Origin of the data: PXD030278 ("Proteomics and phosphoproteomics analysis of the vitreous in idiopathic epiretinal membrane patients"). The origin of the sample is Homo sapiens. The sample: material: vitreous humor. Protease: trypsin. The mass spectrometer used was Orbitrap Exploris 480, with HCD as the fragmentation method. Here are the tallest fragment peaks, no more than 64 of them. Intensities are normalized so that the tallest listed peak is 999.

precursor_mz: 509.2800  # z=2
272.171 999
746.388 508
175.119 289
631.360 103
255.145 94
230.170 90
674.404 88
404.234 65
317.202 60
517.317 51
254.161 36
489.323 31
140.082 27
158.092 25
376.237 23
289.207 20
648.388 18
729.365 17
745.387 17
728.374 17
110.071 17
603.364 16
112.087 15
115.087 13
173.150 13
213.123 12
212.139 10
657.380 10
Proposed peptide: (+229.16)-SSLNDPR
Confidence: firm
Competing matches: n/a
Theoretical neutral mass: 1016.5454 Da
Precursor mass error: +0.1 ppm
Cleavages seen: 6 of 6
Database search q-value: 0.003
From protein: Retinol-binding protein 3 (RBP3, P10745)
Residues: 80-86
Species: Homo sapiens
Explained peaks:
272.171	y2
746.388	b5
175.119	y1
631.360	b4
255.145	y2-NH3
230.170	intact tag
404.234	b2
317.202	b1
517.317	b3
254.161	y2-H2O
489.323	a3
158.092	y1-NH3
376.237	a2
289.207	a1
729.365	b5-NH3
728.374	b5-H2O
603.364	a4
112.087	R-NH3 immonium